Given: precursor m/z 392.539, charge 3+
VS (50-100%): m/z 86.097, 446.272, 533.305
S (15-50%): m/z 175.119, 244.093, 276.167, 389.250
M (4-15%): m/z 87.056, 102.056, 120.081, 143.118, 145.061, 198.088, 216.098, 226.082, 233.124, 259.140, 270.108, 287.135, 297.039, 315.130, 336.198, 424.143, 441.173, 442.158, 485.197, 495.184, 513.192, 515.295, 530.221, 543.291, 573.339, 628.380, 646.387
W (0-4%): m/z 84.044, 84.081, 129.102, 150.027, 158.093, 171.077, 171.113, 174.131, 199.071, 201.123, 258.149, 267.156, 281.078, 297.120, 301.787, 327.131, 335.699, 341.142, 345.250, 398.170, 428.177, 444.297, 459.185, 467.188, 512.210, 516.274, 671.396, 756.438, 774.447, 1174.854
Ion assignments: 175.119 [y1], 276.167 [y2], 389.250 [y3], 446.272 [y4], 533.305 [y5], 267.156 [y5^2], 646.387 [y6], 774.447 [y8], 244.093 [b2], 315.130 [b3], 459.185 [b5], 530.221 [b6], 158.093 [y1-17], 259.140 [y2-17], 515.295 [y5-18], 516.274 [y5-17], 258.149 [y5-18^2], 628.380 [y6-18], 756.438 [y8-18], 226.082 [b2-18], 297.120 [b3-18], 441.173 [b5-18], 442.158 [b5-17], 512.210 [b6-18], 513.192 [b6-17], 87.056 [a1], 216.098 [a2], 287.135 [a3], 143.118 [internal GL-28], 145.061 [internal SG], 171.113 [internal GL], 201.123 [internal LS], 84.044 [immonium E-18], 86.097 [immonium L/I], 102.056 [immonium E]
Putative peptide: NEASGALSGLTR
Reliability: 99%
Chemical formula: C47H82N16O19 | Calculated monoisotopic mass: 1174.5942 Da | Intensity explained: 81% | Bond coverage: 10 of 11 | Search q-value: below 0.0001 | Protein's organism: Sordaria macrospora | Observed mass: 1174.595 Da | Order not fixed by the main ion series: N1-E2

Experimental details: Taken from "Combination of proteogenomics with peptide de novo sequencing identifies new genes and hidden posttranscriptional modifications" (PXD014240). The sample material stems from Sordaria macrospora. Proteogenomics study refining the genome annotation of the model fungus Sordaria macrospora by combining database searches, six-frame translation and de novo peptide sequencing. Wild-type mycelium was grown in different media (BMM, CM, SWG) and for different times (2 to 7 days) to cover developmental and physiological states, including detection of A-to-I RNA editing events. Recorded for this sample: strain: R19027 (wild type); genotype: wild type; genome: PRJNA391581; material: mycelium; time: 7 days; medium: BMM liquid medium; method: trypsin digestion, pH 8. Digested with trypsin.